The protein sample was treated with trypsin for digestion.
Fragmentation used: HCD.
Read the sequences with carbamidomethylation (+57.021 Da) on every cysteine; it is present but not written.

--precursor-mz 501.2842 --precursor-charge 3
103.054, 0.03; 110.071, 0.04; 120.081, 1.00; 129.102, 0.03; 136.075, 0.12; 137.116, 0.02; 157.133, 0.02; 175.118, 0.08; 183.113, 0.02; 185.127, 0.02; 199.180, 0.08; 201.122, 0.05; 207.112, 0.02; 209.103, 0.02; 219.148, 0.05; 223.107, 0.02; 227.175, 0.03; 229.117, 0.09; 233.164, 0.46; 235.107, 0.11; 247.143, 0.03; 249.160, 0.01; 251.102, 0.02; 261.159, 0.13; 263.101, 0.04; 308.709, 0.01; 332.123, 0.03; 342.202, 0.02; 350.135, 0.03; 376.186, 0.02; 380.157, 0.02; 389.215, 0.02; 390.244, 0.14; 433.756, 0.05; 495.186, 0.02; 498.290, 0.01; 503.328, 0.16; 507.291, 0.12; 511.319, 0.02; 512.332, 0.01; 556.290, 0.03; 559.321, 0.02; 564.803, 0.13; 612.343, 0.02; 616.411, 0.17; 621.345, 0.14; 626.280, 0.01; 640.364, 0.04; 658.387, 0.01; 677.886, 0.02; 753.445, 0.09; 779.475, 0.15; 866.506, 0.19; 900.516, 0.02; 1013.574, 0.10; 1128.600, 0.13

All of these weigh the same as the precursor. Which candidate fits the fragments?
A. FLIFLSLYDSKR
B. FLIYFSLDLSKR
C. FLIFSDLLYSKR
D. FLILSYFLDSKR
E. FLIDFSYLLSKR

Best fit: E
Matches among the b and y ions: 7 for A, 8 for B, 8 for C, 7 for D and 15 for E.

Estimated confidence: 99%
Fragment ions: 120.081 [immonium F], 233.164 [a2+], 866.506 [y7+], 616.411 [y5+], 503.328 [y4+], 779.475 [y6+], 621.345 [y10++], 390.244 [y3+], 1128.600 [y9+], 564.803 [y9++], 261.159 [b2+], 507.291 [y8++], 136.075 [immonium Y], 235.107 [FS internal], 1013.574 [y8+], 229.117 [ID internal], 175.118 [y1+], 199.180 [LI-CO internal], 433.756 [y7++], 201.122 [LS internal], 263.101 [DF internal], 332.123 [DFS-H2O internal], 350.135 [DFS internal], 556.290 [y9-NH3++], 227.175 [LI internal], 183.113 [LS-H2O internal], 677.886 [y11++], 376.186 [IDF internal], 342.202 [LID internal], 612.343 [y10-H2O++], 207.112 [FS-CO internal], 251.102 [SY internal], 223.107 [SY-CO internal], 308.709 [y5++], 498.290 [y8-H2O++]